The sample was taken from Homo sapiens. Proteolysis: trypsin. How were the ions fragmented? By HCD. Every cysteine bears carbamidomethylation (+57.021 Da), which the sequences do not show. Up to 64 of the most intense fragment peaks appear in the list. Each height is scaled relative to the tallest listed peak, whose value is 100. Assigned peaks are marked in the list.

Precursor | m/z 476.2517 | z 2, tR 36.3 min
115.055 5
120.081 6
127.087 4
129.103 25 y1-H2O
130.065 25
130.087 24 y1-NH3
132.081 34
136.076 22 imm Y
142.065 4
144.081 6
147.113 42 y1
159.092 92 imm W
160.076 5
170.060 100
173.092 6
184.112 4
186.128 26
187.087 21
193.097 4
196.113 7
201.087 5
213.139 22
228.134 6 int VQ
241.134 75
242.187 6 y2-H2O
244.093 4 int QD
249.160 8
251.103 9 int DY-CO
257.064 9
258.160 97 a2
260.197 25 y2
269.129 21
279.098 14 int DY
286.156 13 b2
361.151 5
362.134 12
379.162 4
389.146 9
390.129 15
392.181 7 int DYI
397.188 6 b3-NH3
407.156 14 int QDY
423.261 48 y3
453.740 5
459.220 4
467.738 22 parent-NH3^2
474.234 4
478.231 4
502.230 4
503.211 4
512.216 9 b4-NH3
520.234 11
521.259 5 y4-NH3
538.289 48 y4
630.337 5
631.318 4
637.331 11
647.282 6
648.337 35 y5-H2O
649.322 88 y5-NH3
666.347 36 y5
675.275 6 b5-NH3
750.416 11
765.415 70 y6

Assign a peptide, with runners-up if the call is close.
WVQDYIK - confident, 99%

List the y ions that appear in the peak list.
y1, y2, y3, y4, y5 and y6.

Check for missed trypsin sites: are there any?
None present.

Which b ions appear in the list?
b2.